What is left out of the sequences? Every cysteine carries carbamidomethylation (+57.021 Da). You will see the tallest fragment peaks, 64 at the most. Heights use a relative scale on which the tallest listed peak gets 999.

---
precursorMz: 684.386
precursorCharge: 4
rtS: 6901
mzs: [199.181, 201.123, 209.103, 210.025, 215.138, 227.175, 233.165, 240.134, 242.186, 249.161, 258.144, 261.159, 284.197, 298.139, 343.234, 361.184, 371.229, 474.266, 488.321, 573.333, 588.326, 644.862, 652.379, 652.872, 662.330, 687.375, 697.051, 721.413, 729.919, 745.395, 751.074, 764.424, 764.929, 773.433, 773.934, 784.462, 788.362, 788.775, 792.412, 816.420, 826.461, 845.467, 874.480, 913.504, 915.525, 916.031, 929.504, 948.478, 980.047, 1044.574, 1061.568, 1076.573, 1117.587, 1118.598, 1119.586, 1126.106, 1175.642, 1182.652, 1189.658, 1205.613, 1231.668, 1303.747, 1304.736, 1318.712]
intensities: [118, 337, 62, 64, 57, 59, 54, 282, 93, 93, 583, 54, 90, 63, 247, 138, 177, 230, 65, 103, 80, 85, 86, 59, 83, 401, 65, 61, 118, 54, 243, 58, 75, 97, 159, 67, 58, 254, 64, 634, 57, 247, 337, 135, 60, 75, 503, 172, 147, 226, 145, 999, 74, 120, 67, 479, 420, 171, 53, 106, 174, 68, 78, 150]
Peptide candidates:
- ISGLIYEETRGVLKVFLENVIRDA, probability 0.99
Mods: none; Share of listed intensity explained: 78%; Protein match: Histone H4 (H4C1, P62805); Protein's organism: Homo sapiens; Precursor neutral mass: 2733.515 Da; Residues whose order the peaks leave open: T9-V12, R22-A24
Ions assigned:
199.181: int(LI-CO)
201.123: b2
227.175: int(LI)
233.165: int(FL-CO)
240.134: b3-H2O
242.186: int(LK)
258.144: b3
261.159: int(FL)
284.197: int(GLI)
343.234: a4
361.184: y3
371.229: b4
474.266: y4
488.321: int(LKVF)
573.333: y5
588.326: y10²⁺
652.379: y11²⁺
687.375: y6
721.413: b19³⁺
751.074: y19³⁺
788.775: y20³⁺
816.420: y7
826.461: y21³⁺
845.467: y22³⁺
874.480: y23³⁺
915.525: y16²⁺
916.031: y16²⁺ 13C
929.504: y8
980.047: y17²⁺
1044.574: y18²⁺
1076.573: y9
1117.587: y19-NH3²⁺
1126.106: y19²⁺
1175.642: y10
1182.652: y20²⁺
1303.747: y11
1318.712: b12

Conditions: The sample was prepared from Homo sapiens. Sample conditions: material: lung tissue; clinical group: adjacent non-malignant lung tissue; method: nanoLC-MS/MS, Q Exactive Plus, data-dependent, label-free. For these spectra the fragmentation method was HCD.